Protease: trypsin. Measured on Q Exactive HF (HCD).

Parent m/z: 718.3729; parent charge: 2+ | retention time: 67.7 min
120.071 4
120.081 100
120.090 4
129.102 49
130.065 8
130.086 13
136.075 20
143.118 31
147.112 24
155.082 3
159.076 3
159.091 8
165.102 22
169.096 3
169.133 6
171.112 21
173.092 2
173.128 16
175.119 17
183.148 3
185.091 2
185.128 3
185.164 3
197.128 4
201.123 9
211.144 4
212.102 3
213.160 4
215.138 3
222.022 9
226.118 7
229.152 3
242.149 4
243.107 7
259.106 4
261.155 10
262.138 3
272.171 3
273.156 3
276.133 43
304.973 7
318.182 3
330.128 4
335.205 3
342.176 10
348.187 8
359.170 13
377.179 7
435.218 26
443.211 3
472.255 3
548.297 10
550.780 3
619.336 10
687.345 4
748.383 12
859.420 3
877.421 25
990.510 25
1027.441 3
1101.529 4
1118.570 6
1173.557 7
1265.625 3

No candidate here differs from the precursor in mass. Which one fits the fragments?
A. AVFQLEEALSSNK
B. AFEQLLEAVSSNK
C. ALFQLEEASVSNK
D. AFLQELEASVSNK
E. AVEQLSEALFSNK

Answer: A
The b and y ions that match come to 13 for A, 4 for B, 4 for C, 3 for D and 5 for E.

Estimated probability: 99%
Assignments: 147.112 [y(1)], 261.155 [y(2)], 348.187 [y(3)], 435.218 [y(4)], 548.297 [y(5)], 619.336 [y(6)], 748.383 [y(7)], 877.421 [y(8)], 990.510 [y(9)], 1118.570 [y(10)], 1265.625 [y(11)], 171.112 [b(2)], 318.182 [b(3)], 129.102 [y(1)-H2O], 130.086 [y(1)-NH3], 859.420 [y(8)-H2O], 1101.529 [y(10)-NH3], 550.780 [y(10)-H2O++], 143.118 [a(2)], 173.128 [LS-CO internal], 185.128 [AL internal], 201.123 [LS internal], 242.149 [QL internal], 276.133 [FQ internal], 330.128 [EEA internal], 443.211 [LEEA internal], 120.081 [imm(F)]